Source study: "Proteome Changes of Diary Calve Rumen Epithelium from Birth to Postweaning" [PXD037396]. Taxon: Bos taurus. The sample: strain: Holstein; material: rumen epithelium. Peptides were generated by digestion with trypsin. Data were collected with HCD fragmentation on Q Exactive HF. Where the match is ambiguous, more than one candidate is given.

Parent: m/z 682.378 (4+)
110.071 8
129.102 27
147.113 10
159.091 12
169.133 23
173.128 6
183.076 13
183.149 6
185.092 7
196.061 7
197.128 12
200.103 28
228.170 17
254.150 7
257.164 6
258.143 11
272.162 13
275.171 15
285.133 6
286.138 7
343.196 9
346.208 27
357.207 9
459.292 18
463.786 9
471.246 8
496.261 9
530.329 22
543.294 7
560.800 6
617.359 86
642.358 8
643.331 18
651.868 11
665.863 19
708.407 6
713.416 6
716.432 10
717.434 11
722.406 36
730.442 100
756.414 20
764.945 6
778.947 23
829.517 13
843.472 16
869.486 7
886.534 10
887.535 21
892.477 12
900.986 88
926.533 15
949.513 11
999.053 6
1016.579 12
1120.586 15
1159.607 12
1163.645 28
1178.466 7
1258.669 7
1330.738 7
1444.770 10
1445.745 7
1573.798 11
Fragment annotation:
110.07 imm(H)
129.10 y1-H2O
147.11 y1
159.09 imm(W)
169.13 internal-PV-CO
197.13 internal-PV
200.10 internal-AQ
228.17 b2
254.15 internal-LSA-H2O
258.14 y2-NH3
272.16 internal-LSA
275.17 y2
343.20 internal-SAIA
346.21 y3
357.21 b3
459.29 y4
463.79 y9++
471.25 internal-LLED
530.33 y5
543.29 b4
560.80 b9++
617.36 y6
642.36 b5
665.86 b11++
713.42 y7-NH3
722.41 b12++
730.44 y7
756.41 b6
778.95 b13++
829.52 y8
843.47 b14++
869.49 b7
892.48 b15-NH3++
900.99 b15++
949.51 b16++
999.05 b17++
1120.59 b9
1330.74 b11
Peptide call: VKEWVNLNHPILLEDPVLSAIAQK
How sure: 0.90
Other possibilities: none close
Modified residues: none
Elemental formula: C126H204N32O35
Backbone bonds with an ion: 20 of 23
Source protein: NADP-dependent oxidoreductase domain-containing protein (LOC538060, A0ABI0NIP5)
Observed mass: 2725.483 Da